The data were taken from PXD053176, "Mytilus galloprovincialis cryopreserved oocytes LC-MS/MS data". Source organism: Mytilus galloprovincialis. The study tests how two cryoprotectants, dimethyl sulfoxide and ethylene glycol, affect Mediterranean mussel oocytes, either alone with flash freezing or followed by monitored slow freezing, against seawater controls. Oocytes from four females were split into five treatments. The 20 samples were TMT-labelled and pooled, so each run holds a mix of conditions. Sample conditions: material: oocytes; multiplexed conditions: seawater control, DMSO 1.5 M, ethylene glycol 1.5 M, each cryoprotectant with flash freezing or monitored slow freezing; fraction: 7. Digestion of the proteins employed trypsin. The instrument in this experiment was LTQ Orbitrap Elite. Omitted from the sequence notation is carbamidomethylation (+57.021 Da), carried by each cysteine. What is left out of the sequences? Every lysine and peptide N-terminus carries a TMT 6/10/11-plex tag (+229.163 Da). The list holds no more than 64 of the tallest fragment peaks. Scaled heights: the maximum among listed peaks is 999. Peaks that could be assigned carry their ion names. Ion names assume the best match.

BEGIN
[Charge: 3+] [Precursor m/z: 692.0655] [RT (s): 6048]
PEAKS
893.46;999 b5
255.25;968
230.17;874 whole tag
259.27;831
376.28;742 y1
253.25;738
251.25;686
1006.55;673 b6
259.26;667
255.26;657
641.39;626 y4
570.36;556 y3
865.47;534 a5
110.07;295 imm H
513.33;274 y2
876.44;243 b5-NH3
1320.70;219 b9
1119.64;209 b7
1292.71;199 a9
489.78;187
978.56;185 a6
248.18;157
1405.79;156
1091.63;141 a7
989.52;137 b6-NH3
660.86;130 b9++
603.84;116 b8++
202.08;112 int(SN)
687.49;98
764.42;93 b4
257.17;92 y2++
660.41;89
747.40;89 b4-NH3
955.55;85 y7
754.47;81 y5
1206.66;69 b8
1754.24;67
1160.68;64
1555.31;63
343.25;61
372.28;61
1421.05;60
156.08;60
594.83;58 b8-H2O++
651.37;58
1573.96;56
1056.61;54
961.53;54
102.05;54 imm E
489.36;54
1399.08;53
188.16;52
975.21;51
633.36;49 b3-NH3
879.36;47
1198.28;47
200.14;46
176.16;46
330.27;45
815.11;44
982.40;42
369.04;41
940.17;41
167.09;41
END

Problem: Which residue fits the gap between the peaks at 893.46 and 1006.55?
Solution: Measured gap 113.09 versus residue mass 113.08: a match to leucine or isoleucine (L/I).

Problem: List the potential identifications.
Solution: RYTNELISNIAGHK (99%)

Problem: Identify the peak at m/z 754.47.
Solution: It is y5 at m/z 754.47: the last 5 residues (IAGHK), charge 1+.

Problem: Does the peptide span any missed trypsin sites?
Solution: Number missed: 1, directly after R1.

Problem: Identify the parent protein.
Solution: Vitellinogen open beta-sheet domain-containing protein (MGAL_10B011716, A0A8B6HL13), residues 714 to 727 (other genes whose proteins hold it: 1).